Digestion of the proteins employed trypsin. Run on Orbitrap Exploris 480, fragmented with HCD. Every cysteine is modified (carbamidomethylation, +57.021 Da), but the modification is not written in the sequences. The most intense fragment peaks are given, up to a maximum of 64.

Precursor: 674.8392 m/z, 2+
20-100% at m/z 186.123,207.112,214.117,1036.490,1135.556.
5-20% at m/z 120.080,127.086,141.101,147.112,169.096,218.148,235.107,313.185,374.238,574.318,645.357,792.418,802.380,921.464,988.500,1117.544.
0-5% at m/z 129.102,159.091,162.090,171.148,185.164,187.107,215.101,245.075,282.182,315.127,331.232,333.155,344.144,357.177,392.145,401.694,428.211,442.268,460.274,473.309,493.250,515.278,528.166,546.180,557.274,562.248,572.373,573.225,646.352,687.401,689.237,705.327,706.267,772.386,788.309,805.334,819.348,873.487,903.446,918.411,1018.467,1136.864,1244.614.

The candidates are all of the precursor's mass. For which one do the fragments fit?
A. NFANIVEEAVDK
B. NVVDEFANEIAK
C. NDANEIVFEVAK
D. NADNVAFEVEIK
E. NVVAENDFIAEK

Best fit: B
For the b and y ions, the match counts are 2 for A, 13 for B, 2 for C, 1 for D and 6 for E.

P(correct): 0.99
Peak assignments: 186.123 = a_2, 214.117 = b_2, 1135.556 = y_10, 1036.490 = y_9, 792.418 = y_7, 645.357 = y_6, 1117.544 = y_10-H2O, 313.185 = b_3, 921.464 = y_8, 218.148 = y_2, 574.318 = y_5, 120.080 = imm. F, 147.112 = y_1, 344.144 = internal-VDE, 215.101 = internal-VD, 331.232 = y_3, 460.274 = y_4, 428.211 = b_4, 129.102 = y_1-H2O, 245.075 = internal-DE, 315.127 = internal-ANE, 392.145 = internal-DEF, 187.107 = internal-VD-CO, 357.177 = internal-NEI, 442.268 = y_4-H2O, 903.446 = y_8-H2O, 333.155 = internal-FAN